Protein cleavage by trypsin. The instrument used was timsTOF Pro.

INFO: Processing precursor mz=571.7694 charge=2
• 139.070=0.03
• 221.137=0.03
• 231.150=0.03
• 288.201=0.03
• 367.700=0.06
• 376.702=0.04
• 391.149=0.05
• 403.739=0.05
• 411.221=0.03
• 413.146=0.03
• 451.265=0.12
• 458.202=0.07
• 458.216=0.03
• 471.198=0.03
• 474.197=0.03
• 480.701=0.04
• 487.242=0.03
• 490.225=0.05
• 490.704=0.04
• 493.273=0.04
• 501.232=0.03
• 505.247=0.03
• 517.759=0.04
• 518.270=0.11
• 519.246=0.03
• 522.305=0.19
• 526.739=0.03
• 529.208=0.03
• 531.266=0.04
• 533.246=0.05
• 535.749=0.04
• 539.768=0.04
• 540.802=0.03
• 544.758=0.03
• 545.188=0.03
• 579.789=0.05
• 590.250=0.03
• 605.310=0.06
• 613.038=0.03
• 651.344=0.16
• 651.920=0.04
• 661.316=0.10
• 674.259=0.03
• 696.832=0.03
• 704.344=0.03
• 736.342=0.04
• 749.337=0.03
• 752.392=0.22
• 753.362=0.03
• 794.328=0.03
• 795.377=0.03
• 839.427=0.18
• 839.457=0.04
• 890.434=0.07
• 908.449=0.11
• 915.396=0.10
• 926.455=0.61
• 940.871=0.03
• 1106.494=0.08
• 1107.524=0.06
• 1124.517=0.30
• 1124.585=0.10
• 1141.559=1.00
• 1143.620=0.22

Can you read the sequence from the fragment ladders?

Precursor at m/z 571.7694 and 2+, hence neutral mass 1141.524 Da.

Series: y; read from: C-terminus; start: water plus a proton (19.018):
y2 288.201: +269.183 = a gap that could be L/I + R
y3 451.265: +163.064 = Y
y4 522.305: +71.040 = A
y5 651.344: +129.039 = E
y6 752.392: +101.048 = T
y7 839.427: +87.035 = S
y8 926.455: +87.028 = S
From the last y ion to the intact peptide (MH+): 216.08 = a gap that could be C + L/I, or D + T, or E + S

These singly charged ions give only part of the sequence: [gap 216.08]SSTEAY[gap 269.183].

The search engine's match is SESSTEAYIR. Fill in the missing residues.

The gap of 216.08 is SE, calculated 216.075.
The gap of 269.183 is IR, calculated 269.185.
Whole peptide: calculated 1141.525 Da, measured 1141.524.

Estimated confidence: 0.99
Interpreted peaks:
- 288.20: y2
- 451.27: y3
- 522.31: y4
- 651.34: y5
- 752.39: y6
- 376.70: y6++
- 839.43: y7
- 926.46: y8
- 391.15: b4
- 367.70: y6-H2O++
- 908.45: y8-H2O
- 519.25: y9-H2O++
- 674.26: b7-H2O